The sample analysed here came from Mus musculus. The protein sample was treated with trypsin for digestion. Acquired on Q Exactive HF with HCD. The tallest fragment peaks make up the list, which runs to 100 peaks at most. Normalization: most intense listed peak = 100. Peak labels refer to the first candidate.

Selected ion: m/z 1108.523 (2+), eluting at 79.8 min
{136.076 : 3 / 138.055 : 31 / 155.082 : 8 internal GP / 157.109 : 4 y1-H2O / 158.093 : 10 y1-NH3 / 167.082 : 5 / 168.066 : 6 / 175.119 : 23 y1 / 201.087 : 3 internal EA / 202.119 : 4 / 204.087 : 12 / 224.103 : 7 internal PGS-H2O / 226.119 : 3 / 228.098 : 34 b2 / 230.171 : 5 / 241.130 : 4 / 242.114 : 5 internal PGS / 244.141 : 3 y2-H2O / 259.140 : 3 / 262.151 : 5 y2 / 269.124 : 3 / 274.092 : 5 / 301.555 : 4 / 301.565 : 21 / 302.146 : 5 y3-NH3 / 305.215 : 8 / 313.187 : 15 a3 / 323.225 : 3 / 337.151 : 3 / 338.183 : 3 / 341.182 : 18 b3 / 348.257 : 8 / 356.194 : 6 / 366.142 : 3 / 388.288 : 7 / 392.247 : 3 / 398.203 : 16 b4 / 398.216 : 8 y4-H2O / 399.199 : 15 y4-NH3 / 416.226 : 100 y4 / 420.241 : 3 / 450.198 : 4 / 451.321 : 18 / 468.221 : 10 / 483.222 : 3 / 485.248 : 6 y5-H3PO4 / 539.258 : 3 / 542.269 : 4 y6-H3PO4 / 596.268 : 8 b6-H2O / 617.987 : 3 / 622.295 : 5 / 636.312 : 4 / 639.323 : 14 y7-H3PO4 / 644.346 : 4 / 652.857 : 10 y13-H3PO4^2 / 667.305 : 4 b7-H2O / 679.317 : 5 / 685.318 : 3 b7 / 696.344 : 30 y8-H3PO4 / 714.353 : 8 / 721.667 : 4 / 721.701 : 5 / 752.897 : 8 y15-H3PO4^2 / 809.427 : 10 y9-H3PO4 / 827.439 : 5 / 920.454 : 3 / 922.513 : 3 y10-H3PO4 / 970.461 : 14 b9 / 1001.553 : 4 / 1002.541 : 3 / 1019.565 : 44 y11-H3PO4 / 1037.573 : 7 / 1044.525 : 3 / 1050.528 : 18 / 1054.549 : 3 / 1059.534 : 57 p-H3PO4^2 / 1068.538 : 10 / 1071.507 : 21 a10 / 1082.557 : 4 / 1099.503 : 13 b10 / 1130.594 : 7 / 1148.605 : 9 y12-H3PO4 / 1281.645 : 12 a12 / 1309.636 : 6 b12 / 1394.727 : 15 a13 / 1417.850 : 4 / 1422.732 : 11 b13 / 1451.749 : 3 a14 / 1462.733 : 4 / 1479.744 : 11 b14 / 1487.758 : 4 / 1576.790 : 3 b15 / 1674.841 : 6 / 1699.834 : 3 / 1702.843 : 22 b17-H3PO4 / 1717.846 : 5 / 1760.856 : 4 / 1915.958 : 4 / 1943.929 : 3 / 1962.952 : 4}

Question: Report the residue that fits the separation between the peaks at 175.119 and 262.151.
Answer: They sit 87.032 apart, and that matches serine (S) (residue mass 87.032).

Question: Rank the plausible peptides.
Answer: {"[+42.0106]-ANLGSEAEREPLLGPGS[+79.9663]PGSR": "99%"}

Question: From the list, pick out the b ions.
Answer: b2, b3, b4, b7, b9, b10, b12, b13, b14 and b15.

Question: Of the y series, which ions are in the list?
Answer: y1, y2 and y4.

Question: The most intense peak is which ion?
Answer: At m/z 416.226 the ion is y4, which denotes the last 4 residues (PGSR), charge 1+.